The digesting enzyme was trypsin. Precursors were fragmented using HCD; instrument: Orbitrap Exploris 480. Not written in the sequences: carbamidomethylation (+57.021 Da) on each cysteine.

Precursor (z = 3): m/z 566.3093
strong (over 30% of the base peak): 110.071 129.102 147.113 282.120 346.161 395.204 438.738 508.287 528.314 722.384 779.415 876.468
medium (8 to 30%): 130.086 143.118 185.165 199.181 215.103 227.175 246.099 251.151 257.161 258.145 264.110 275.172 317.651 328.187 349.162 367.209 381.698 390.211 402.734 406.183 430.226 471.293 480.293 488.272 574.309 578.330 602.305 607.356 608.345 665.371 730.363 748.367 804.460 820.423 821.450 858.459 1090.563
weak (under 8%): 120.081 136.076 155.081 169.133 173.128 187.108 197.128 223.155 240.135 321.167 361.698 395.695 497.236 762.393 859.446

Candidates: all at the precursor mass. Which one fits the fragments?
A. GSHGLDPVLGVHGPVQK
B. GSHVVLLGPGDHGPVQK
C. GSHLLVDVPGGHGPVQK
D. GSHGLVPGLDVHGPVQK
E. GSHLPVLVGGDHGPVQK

Option C, GSHLLVDVPGGHGPVQK.

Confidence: very high
Fragment assignments: 110.071 (H immonium), 129.102 (y1-H2O+), 130.086 (y1-NH3+), 147.113 (y1+), 155.081 (internal PG), 169.133 (internal VP-CO), 187.108 (internal VD-CO), 197.128 (internal VP), 199.181 (internal LL-CO), 215.103 (internal VD), 223.155 (internal HL-CO), 227.175 (internal LL), 251.151 (internal HL), 257.161 (y2-H2O+), 258.145 (y2-NH3+), 264.110 (b3-H2O+), 275.172 (y2+), 282.120 (b3+), 328.187 (internal LVD), 349.162 (internal PGGH), 361.698 (b7++), 367.209 (a4+), 381.698 (y8-NH3++), 390.211 (y8++), 395.204 (b4+), 406.183 (internal PGGHG), 430.226 (y9-NH3++), 438.738 (y9++), 471.293 (y4+), 480.293 (a5+), 508.287 (b5+), 528.314 (y5+), 607.356 (b6+), 665.371 (y6+), 722.384 (b7+), 762.393 (y8-NH3+), 779.415 (y8+), 821.450 (b8+), 859.446 (y9-NH3+), 876.468 (y9+), 1090.563 (y11+)